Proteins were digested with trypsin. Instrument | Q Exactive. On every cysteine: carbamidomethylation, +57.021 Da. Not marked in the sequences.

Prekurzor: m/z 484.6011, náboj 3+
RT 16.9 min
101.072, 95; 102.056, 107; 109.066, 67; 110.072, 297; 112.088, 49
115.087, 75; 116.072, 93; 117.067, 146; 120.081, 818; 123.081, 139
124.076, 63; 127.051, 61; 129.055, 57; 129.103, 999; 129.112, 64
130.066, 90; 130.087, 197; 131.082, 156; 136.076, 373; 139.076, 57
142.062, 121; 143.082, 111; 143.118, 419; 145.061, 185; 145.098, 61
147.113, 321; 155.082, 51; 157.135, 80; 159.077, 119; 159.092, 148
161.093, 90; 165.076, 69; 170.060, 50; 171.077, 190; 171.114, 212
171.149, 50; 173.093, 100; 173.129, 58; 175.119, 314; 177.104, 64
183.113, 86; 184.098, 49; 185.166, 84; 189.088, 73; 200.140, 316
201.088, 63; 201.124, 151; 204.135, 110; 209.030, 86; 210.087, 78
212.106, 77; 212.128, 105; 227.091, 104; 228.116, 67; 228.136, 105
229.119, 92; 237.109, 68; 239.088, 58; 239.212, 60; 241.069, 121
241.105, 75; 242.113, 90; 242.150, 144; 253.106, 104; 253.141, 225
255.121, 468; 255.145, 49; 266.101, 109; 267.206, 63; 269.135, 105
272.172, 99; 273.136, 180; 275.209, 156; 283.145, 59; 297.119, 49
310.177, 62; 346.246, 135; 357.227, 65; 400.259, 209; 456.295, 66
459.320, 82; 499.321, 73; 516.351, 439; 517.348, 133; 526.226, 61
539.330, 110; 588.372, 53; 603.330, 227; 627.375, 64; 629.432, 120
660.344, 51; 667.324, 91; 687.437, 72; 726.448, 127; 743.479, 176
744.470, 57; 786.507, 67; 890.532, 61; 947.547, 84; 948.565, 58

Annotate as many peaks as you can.
147.113 -> y1; 275.209 -> y2; 346.246 -> y3; 516.351 -> y5; 629.432 -> y6; 743.479 -> y7; 890.532 -> y8; 145.061 -> b2; 129.103 -> y1-H2O; 130.087 -> y1-NH3; 499.321 -> y5-NH3; 726.448 -> y7-NH3; 127.051 -> b2-H2O; 117.067 -> a2; 242.150 -> GLA internal; 120.081 -> imm(F)

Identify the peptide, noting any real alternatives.
GSTSATGFNIGLAKK
Posterior probability: 0.99

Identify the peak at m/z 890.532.
The peak at m/z 890.532 belongs to y8, i.e. the last 8 residues (FNIGLAKK), charge 1+.

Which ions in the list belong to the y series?
y1, y2, y3, y5, y6, y7 and y8.

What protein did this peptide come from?
Rhamnogalacturonan lyase domain-containing protein (NITMOv2_3655, A0A0K2GHF5), residues 156 to 170.

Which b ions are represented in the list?
b2.